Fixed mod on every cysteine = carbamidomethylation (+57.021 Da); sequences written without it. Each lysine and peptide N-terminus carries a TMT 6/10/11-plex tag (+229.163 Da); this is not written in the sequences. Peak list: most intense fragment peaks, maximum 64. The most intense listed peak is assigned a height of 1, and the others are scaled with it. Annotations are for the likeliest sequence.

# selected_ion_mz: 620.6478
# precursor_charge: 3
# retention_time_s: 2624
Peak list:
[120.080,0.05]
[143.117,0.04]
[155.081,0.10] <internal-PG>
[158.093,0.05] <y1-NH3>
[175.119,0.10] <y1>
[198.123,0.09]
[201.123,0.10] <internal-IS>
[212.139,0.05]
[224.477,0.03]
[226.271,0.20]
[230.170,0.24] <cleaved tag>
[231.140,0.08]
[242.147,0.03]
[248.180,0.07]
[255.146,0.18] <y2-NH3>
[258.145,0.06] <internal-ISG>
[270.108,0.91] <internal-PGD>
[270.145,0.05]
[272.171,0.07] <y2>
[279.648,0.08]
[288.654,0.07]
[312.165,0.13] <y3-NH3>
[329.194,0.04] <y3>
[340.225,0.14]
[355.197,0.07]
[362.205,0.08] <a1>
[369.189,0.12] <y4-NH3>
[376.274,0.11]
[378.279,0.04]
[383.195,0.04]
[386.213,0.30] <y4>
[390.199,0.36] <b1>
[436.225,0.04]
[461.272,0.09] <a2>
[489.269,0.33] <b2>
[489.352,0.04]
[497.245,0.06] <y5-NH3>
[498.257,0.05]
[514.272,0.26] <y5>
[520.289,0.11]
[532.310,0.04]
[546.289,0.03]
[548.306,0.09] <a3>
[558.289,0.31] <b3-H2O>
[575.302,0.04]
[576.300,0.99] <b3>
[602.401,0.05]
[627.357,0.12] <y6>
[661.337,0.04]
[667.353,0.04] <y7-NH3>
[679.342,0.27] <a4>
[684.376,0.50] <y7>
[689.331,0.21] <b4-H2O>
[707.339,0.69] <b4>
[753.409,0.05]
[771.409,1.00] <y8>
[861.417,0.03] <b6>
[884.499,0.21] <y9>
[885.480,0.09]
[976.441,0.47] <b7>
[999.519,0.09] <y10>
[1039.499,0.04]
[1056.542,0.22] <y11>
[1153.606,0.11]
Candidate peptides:
* CVSMPGDISGLQGGPR | high
PTMs: only the fixed ones
Elemental formula: C74[13C]4H131N22[15N]O25S2
Calculated monoisotopic mass: 1858.9232 Da
Precursor error: -0.9 ppm
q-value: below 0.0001
Protein match: Patatin-like phospholipase domain-containing protein 6 (PNPLA6, Q8IY17)
Taxon: Homo sapiens
Residues the ladder does not order: none

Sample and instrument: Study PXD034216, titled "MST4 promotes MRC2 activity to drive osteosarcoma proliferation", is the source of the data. The sample material stems from Homo sapiens. Digested with trypsin. MS instrument: Orbitrap Fusion | fragmentation: HCD.